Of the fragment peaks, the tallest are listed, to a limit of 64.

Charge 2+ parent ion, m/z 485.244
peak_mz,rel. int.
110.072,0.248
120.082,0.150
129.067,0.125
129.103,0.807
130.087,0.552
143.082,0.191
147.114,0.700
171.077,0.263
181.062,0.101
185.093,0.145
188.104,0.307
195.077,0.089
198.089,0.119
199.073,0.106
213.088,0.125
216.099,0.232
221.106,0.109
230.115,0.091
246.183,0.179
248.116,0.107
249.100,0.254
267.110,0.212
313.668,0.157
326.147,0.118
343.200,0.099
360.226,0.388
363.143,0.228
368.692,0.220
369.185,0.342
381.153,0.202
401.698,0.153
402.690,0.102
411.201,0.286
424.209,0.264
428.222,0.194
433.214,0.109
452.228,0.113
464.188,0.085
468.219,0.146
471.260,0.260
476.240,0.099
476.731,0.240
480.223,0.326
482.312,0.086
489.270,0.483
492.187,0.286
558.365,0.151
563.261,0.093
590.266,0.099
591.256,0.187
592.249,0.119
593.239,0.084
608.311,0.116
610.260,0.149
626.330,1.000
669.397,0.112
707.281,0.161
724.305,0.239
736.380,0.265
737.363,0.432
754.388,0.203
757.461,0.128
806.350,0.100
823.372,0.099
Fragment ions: 147.114 y1 +K; 246.183 y2 +V; 360.226 y3 +N; 489.270 y4 +E; 626.330 y5 +H; 313.668 y5^2; 754.388 y6 +Q; 428.222 y7^2 +T; 216.099 b2 +NT; 610.260 b5 +QHE; 724.305 b6 +N; 823.372 b7 +V; 129.103 y1-H2O; 130.087 y1-NH3; 343.200 y3-NH3; 471.260 y4-H2O; 736.380 y6-H2O; 737.363 y6-NH3; 368.692 y6-H2O^2; 369.185 y6-NH3^2; 198.089 b2-H2O; 199.073 b2-NH3; 326.147 b3-H2O; 464.188 b4-NH3; 592.249 b5-H2O; 593.239 b5-NH3; 707.281 b6-NH3; 806.350 b7-NH3; 188.104 a2; 476.240 prec-H2O^2; 476.731 prec-NH3^2; 230.115 internal-TQ; 249.100 internal-HE-H2O; 267.110 internal-HE; 363.143 internal-HEN-H2O; 381.153 internal-HEN; 480.223 internal-HENV; 110.072 imm. H
Candidate: NTQHENVK
Estimated probability: 99%
Not ruled out: nothing close
Modifications: none
Explained intensity: 72%
Backbone bonds with an ion: 7 of 7
Source protein: Glycerol-3-phosphate dehydrogenase [NAD(+)], cytoplasmic (GPD1, P21695)
Residues: 55-62
Precursor neutral mass: 968.473 Da
Order taken from the database: none

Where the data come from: The sample derives from Homo sapiens. Ions fragmented via HCD.